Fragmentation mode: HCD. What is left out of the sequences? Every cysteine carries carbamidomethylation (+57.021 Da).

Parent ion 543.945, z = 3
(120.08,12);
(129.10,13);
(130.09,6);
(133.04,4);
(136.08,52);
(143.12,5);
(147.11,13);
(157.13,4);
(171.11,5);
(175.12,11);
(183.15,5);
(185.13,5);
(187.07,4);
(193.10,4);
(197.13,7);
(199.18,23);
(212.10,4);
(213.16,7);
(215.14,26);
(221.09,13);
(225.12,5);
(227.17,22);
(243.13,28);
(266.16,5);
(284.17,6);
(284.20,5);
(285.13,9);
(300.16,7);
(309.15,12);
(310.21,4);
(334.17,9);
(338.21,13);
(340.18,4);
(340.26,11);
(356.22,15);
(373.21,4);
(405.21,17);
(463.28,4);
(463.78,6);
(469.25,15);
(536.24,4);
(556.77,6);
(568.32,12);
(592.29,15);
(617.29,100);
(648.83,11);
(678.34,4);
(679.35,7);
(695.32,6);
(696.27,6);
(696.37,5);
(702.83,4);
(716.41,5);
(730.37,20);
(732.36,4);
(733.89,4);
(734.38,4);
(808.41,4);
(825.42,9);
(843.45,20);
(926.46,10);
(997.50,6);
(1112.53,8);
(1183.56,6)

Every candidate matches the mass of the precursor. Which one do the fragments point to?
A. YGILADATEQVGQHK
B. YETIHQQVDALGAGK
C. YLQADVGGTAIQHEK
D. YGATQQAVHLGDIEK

A, i.e. YGILADATEQVGQHK. Per candidate, the matched b and y ions number 16 for A, 3 for B, 3 for C and 3 for D.

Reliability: 99%
Fragment matches: 129.10: y1-H2O, 130.09: y1-NH3, 136.08: Y immonium, 147.11: y1, 193.10: a2, 221.09: b2, 266.16: y2-H2O, 284.17: y2, 284.20: internal GIL, 300.16: internal LAD, 334.17: b3, 469.25: y4, 556.77: y10++, 568.32: y5, 592.29: y11++, 648.83: y12++, 679.35: y6-NH3, 696.37: y6, 733.89: y14++, 825.42: y7, 926.46: y8, 997.50: y9, 1112.53: y10, 1183.56: y11